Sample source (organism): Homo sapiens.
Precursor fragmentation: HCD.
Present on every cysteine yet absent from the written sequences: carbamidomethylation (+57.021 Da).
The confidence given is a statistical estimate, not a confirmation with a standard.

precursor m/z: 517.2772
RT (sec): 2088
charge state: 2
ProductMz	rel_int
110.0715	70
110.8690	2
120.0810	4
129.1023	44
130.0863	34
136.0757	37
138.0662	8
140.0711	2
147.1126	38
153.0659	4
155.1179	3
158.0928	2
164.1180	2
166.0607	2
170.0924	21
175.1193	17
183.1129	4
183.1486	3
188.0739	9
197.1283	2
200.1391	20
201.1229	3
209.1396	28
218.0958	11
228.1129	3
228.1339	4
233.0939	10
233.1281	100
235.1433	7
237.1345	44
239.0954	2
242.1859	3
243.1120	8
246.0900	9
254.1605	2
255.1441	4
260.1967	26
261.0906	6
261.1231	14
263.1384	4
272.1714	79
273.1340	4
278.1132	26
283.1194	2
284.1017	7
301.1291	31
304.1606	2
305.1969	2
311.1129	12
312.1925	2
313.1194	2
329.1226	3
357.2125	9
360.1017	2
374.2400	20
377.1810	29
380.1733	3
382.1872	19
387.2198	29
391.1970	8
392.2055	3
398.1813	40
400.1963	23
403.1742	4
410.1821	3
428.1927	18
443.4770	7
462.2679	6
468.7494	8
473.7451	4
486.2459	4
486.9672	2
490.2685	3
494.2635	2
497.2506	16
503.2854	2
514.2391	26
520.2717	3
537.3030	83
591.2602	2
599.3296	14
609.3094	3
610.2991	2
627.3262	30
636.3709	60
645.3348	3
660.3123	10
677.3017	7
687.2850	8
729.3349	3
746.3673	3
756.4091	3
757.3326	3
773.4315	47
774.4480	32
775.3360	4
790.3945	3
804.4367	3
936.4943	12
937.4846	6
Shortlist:
1) PYHVYNIK (99%)
Elemental formula: C50H72N12O12
Theoretical neutral mass: 1032.5393 Da
Error: +0.6 ppm
Share of listed intensity explained: 69%
Bonds covered: 7 of 7
From protein: Deoxyribonuclease-2-beta (DNASE2B, Q8WZ79)
Organism: Homo sapiens
Observed mass: 1032.540 Da
Marked peaks:
a2: 233.1281
y4: 537.3030
imm(H): 110.0715
y5: 636.3709
y6: 773.4315
internal HV: 237.1345
y1-H2O: 129.1023
b3: 398.1813
y1: 147.1126
imm(Y): 136.0757
y1-NH3: 130.0863
internal YH: 301.1291
y6^2: 387.2198
internal VYN: 377.1810
internal HV-CO: 209.1396
y2: 260.1967
internal YN: 278.1132
internal HVYN: 514.2391
internal YHV: 400.1963
internal NI-CO: 200.1391
y3: 374.2400
b4: 497.2506
b2: 261.1231
y7: 936.4943
b5: 660.3123
y3-NH3: 357.2125
b2-H2O: 243.1120
y7^2: 468.7494
internal YNI: 391.1970
internal VY-CO: 235.1433
internal NI: 228.1339
internal VY: 263.1384
internal YH-CO: 273.1340
internal VYNI: 490.2685
y4-NH3: 520.2717
y2-H2O: 242.1859
b3-H2O: 380.1733
y6-NH3: 756.4091
b6-NH3: 757.3326